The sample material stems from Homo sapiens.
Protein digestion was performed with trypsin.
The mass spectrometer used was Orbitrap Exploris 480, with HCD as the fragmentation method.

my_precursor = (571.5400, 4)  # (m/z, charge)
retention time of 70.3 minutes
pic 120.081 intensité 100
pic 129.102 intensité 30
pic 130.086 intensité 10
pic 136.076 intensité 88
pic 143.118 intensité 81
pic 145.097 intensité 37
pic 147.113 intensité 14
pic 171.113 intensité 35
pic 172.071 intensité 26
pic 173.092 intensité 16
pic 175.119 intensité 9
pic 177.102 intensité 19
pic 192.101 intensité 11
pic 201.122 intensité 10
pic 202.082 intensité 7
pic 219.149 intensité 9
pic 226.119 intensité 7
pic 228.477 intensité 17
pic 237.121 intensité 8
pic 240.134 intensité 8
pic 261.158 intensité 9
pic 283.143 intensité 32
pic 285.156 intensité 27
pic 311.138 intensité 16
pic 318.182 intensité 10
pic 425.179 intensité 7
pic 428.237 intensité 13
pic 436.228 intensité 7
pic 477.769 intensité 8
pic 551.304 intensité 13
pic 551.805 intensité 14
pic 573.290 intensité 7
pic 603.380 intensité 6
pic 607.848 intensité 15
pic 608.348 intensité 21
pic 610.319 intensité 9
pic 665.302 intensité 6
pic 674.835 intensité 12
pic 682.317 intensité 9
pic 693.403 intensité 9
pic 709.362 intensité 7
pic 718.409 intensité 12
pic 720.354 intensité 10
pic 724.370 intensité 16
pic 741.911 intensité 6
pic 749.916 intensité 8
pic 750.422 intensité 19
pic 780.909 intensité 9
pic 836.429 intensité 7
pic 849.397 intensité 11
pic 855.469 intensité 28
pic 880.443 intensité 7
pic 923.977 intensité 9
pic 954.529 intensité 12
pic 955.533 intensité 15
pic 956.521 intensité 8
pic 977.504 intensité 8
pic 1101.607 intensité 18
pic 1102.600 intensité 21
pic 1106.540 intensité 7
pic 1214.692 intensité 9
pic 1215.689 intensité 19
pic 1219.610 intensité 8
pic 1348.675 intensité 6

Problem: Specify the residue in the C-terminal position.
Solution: R, that is, arginine.

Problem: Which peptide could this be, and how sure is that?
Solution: TAYTSAQLVELEKEFHFNR
Probability correct: 99%

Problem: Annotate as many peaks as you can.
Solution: 120.081 immonium F | 136.076 immonium Y | 145.097 a2 | 173.092 b2 | 175.119 y1 | 436.228 y3 | 573.290 y4 | 610.319 y9^2 | 674.835 y10^2 | 709.362 b13-NH3^2 | 720.354 y5 | 724.370 y11^2 | 780.909 y12^2 | 836.429 b8 | 849.397 y6 | 880.443 y14^2 | 923.977 y15^2 | 977.504 y7 | 1106.540 y8 | 1219.610 y9 | 1348.675 y10
Likely also present: AVFYNSVNGIIFVHDLTNKK (4+), giving 147.113 y1 | 171.113 b2 | 318.182 b3 | 603.380 y5 | 682.317 b6 | 718.409 y6 | 855.469 y7 | 954.529 y8 | 1101.607 y9 | 1214.692 y10